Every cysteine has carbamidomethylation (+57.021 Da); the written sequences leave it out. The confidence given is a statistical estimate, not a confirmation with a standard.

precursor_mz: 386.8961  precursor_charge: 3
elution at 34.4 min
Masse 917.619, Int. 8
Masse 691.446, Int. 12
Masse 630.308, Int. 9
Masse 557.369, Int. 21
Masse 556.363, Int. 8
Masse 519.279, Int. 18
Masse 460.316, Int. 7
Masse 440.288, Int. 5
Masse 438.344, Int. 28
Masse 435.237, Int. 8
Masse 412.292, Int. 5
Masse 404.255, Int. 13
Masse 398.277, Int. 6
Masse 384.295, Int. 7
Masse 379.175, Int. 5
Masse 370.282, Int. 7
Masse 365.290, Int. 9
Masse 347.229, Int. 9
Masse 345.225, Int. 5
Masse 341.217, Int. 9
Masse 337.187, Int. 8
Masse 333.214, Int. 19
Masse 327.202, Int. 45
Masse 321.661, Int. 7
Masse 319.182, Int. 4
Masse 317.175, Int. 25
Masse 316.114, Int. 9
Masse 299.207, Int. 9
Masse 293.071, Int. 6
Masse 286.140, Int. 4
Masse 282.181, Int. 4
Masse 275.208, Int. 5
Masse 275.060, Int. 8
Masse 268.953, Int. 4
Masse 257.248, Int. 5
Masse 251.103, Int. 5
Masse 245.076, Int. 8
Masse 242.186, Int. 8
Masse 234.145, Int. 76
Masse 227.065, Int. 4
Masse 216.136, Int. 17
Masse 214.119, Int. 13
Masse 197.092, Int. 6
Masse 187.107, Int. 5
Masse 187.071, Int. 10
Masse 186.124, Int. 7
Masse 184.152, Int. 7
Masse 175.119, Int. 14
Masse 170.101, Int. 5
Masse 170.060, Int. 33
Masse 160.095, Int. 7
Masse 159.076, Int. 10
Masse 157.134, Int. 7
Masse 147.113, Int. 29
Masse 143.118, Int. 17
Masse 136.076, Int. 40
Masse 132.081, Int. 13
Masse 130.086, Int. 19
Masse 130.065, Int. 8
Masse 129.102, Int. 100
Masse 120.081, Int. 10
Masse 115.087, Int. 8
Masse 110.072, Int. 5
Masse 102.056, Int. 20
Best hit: VKGLIEDAVSK
How sure: very strong, 99%
Not ruled out: none close
Molecular formula: C51H91N13O17
Monoisotopic mass: 1157.6656 Da
Mass error: +0.8 ppm
Backbone bonds with an ion: 6 of 10
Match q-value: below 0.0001
Protein match: DUF6305 domain-containing protein (FUT82_07265, A0A0B7GP74)
Ions assigned:
m/z 102.056: imm E
m/z 129.102: y1-18
m/z 130.086: y1-17
m/z 147.113: y1
m/z 216.136: y2-18
m/z 234.145: y2
m/z 286.140: int DAV
m/z 299.207: int KGL
m/z 316.114: int EDA
m/z 333.214: y3
m/z 370.282: a4
m/z 398.277: b4
m/z 404.255: y4
m/z 412.292: int KGLI
m/z 519.279: y5
m/z 630.308: y6-18

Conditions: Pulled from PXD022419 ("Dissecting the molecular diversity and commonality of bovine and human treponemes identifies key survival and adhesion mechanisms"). Sample details: material: cell pellet. Proteins were digested with trypsin. Note that the instrument was Q Exactive.